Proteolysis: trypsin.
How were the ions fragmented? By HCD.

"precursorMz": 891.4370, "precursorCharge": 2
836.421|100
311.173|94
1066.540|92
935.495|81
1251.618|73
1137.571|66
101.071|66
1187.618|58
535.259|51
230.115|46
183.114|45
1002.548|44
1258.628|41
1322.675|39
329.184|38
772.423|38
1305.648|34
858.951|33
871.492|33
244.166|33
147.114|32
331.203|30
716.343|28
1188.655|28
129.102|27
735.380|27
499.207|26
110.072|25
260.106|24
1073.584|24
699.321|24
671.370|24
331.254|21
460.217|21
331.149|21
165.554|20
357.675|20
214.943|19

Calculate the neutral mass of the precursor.
Using (m/z − 1.00728) × 2, the mass is 1780.859 Da.

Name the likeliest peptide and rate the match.
VTQMANAMVTSLGM[Oxidation]SPK [near certain]

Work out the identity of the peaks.
101.07	imm(Q)
129.10	y1-H2O
147.11	y1
183.11	b2-H2O
230.12	internal TQ
244.17	y2
260.11	internal QM
311.17	b3-H2O
329.18	b3
331.20	y3
535.26	y5
699.32	b7-NH3
716.34	b7
735.38	y7
772.42	y8-CH4SO
836.42	y8
871.49	y9-CH4SO
935.50	y9
1066.54	y10
1137.57	y11
1187.62	y12-CH4SO
1251.62	y12

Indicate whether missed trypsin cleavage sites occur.
Missed sites: 0.

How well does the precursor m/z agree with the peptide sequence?
Theory gives m/z 891.4334; the error is then +4.1 ppm.

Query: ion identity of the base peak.
The peak at m/z 836.421 belongs to y8, i.e. the last 8 residues (TSLGMSPK), charge 1+.

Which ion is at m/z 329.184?
The ion b3 accounts for m/z 329.184: the first 3 residues (VTQ), charge 1+.